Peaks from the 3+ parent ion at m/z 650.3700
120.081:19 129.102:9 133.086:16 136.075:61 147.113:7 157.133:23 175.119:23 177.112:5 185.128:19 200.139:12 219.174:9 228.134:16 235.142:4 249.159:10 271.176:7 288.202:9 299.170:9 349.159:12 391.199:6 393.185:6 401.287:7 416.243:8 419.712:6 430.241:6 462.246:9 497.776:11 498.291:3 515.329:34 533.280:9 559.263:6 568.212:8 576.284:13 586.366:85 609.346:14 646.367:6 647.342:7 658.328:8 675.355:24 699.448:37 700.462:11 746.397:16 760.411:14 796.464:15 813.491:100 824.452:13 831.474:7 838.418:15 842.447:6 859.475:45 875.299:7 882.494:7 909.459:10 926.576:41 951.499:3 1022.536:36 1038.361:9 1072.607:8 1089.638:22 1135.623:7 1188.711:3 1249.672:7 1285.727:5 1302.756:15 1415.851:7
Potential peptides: {"IAPNHLNVYINLANLIR picked at isotope +1": "very likely"}
Mods: none | Theoretical neutral mass: 1947.1054 Da | Protein match: Protein O-mannosyl-transferase TMTC3 (TMTC3, Q6ZXV5) | Residues: 523-539 | Organism: Homo sapiens | Neutral mass: 1948.088 Da (M+1 peak)
Peak identities: 175.119 = y1+, 288.202 = y2+, 401.287 = y3+, 515.329 = y4+, 586.366 = y5+, 699.448 = y6+, 813.491 = y7+, 926.576 = y8+, 1089.638 = y9+, 1188.711 = y10+, 1302.756 = y11+, 882.494 = y15++, 185.128 = b2+, 533.280 = b5+, 646.367 = b6+, 760.411 = b7+, 859.475 = b8+, 430.241 = b8++, 1022.536 = b9+, 1135.623 = b10+, 1249.672 = b11+, 271.176 = y2-NH3+, 796.464 = y7-NH3+, 1072.607 = y9-NH3+, 1285.727 = y11-NH3+, 842.447 = b8-NH3+, 157.133 = a2+, 200.139 = internal-LN-CO, 228.134 = internal-LN, 299.170 = internal-NLA, 349.159 = internal-PNH, 391.199 = internal-YIN, 462.246 = internal-PNHL, 576.284 = internal-PNHLN, 675.355 = internal-PNHLNV, 136.075 = imm(Y)

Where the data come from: This sample is of Homo sapiens origin. The sample: run type: fraction series; strain: HEK293; material: cells; dose: 1 mg peptide; fraction: 06. The proteins had been digested by trypsin. Method used for fragmentation: HCD.